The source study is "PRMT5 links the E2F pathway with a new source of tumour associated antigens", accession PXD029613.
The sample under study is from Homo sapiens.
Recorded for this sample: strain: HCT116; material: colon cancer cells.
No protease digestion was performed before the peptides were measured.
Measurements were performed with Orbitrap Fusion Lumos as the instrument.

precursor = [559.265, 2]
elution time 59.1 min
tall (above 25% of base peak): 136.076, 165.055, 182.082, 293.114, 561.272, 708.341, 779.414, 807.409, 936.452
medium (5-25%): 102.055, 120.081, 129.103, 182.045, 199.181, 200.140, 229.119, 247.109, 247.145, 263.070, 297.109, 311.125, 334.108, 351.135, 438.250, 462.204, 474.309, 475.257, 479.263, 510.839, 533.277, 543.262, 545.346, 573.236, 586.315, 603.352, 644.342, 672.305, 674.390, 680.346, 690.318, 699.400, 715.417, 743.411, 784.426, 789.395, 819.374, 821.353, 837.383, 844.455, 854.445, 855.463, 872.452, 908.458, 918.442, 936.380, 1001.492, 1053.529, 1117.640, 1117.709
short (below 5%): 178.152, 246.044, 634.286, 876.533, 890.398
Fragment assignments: 102.055 -> Imm-E, 120.081 -> Imm-F, 136.076 -> Imm-Y, 182.082 -> y1, 200.140 -> internal AK, 229.119 -> internal VE, 247.145 -> internal VF, 263.070 -> b2, 293.114 -> y2-H2O, 311.125 -> y2, 334.108 -> b3, 462.204 -> b4, 474.309 -> internal KVFV, 475.257 -> internal VFVE, 533.277 -> a5, 543.262 -> b5-H2O, 561.272 -> b5, 644.342 -> b6-CH4SO, 680.346 -> a6, 708.341 -> b6, 743.411 -> b7-CH4SO, 779.414 -> a7, 784.426 -> y6, 789.395 -> b7-H2O, 807.409 -> b7, 855.463 -> y7, 872.452 -> b8-CH4SO, 908.458 -> a8, 918.442 -> b8-H2O, 936.452 -> b8
Top candidate: DM[Oxidation]AKVFVEY - near certain, 99%
Elemental formula: C51H76N10O16S
Explained intensity: 69%
From protein: Ubiquitin conjugation factor E4 A (UBE4A, Q14139)
Residues whose order the peaks leave open: D1-M2